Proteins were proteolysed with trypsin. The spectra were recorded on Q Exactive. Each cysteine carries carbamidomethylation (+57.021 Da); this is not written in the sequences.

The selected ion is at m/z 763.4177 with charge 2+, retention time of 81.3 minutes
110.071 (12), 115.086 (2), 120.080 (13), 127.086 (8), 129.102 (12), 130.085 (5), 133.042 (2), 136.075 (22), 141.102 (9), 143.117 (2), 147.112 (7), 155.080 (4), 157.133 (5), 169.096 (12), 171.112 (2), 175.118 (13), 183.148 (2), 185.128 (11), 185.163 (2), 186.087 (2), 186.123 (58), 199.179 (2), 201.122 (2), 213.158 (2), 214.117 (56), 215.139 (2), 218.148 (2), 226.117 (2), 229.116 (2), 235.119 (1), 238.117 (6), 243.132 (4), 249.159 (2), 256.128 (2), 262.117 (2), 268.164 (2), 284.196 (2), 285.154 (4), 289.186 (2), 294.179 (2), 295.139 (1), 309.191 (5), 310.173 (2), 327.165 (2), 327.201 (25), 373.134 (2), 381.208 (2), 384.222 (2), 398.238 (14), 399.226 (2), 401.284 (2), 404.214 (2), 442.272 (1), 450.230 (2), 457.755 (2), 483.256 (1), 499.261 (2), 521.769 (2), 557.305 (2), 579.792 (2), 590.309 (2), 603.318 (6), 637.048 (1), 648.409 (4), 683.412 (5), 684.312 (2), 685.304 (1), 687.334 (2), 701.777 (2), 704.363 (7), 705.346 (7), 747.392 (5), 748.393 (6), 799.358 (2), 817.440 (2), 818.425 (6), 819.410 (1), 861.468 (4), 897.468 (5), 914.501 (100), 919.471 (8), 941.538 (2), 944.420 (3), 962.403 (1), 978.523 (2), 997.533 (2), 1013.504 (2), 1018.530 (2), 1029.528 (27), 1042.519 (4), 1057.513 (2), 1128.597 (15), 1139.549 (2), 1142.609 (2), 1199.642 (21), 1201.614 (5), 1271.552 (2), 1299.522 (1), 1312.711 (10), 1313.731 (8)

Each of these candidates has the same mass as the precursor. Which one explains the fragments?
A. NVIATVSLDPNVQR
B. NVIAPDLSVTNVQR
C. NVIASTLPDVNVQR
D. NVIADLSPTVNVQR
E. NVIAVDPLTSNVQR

E, NVIAVDPLTSNVQR. Ion matches (b and y): 7 for A, 7 for B, 7 for C, 7 for D and 13 for E.

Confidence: 99%
Fragment matches:
int. AV-CO	143.117
int. IA-CO	157.133
int. AV	171.112
y1	175.118
int. IA	185.128
int. VI-CO	185.163
a2	186.123
int. VI	213.158
b2	214.117
int. LT	215.139
int. VIA	284.196
b3-H2O	309.191
b3-NH3	310.173
b3	327.201
b4-NH3	381.208
b4	398.238
y8(2+)	457.755
y4-NH3	499.261
y5	603.318
y6-NH3	687.334
y6	704.363
y7	817.440
y8-NH3	897.468
y8	914.501
y9	1029.528
y10	1128.597
y11	1199.642
y12	1312.711